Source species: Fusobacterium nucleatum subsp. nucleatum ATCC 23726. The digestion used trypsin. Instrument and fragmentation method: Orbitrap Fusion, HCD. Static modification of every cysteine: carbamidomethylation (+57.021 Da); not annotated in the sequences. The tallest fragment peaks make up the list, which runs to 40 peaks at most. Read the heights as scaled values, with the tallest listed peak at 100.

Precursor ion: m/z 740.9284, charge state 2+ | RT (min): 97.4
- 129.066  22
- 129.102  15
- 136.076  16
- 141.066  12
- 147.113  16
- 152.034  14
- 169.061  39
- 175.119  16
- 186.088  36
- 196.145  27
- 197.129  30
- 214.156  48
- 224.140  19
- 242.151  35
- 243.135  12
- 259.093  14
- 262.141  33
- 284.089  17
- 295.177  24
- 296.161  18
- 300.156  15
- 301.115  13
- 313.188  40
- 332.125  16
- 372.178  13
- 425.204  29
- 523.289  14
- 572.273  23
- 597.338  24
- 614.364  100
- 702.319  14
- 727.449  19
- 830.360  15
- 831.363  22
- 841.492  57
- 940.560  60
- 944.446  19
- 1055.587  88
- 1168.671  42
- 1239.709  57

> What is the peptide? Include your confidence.
QLAIDVNIPQTLR
Estimated confidence: confident

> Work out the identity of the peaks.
{"y1": 175.119, "y5": 614.364, "y6": 727.449, "y7": 841.492, "y8": 940.560, "y9": 1055.587, "y10": 1168.671, "y11": 1239.709, "b2": 242.151, "b3": 313.188, "y5-NH3": 597.338, "b2-H2O": 224.140, "b3-H2O": 295.177, "b3-NH3": 296.161, "b5-H2O": 523.289, "a2": 214.156, "internal-AID": 300.156}
Further peaks fit a co-eluting peptide: GQDSFIEEFYDK, 2+, precursor 739.33. Ions: y1 147.113, b2 186.088, y2 262.141, b3 301.115, y3 425.204, y4 572.273, y6 830.360